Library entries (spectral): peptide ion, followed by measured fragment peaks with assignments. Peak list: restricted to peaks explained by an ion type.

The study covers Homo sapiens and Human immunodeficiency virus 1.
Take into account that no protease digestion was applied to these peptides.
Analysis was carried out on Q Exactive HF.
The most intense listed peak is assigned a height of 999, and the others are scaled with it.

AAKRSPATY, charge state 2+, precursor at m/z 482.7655
70.0648	228	immonium P
74.0601	98	immonium T
84.0807	252	immonium K-NH3
115.0865	236	a2
136.0754	216	immonium Y
143.0815	164	b2
169.0973	49	int. PA
173.0919	47	int. AT
182.0810	429	y1
265.1180	42	y2-H2O
283.1284	429	y2
392.2263	109	b8^2+
427.2770	70	b4
473.7585	129	p-H2O^2+
514.3085	54	b5
611.3617	57	b6
654.4028	59	a7
682.3983	379	b7
694.3518	54	y6
765.4349	314	b8-H2O
783.4466	96	b8
822.4432	81	y7
964.5200	999	p
Confidence: high, 99%

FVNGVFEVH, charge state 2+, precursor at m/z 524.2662
84.0446	169	immonium E-H2O
110.0713	302	immonium H
120.0808	999	immonium F
156.0771	641	y1
219.1496	613	a2
237.1346	52	y2-H2O
247.1441	139	b2
255.1455	385	y2
271.1402	70	int. VNG
384.1879	32	y3
531.2562	89	y4
687.3468	50	y6
801.3898	92	y7
Confidence: high, 99%

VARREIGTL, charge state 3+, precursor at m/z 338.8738
72.0808	130	immonium V
74.0602	72	immonium T
86.0965	946	immonium L/I
132.1019	290	y1
143.1178	15	a2
233.1489	13	y2
483.3132	17	b4
584.3616	56	a5
595.3307	23	b5-NH3
612.3571	109	b5
697.4445	11	a6
708.4142	23	b6-NH3
725.4412	39	b6
754.4673	59	a7
765.4363	16	b7-NH3
782.4609	350	b7
855.5146	999	a8
865.4991	422	b8-H2O
883.5102	524	b8
915.5365	23	y8
Confidence: high, 99%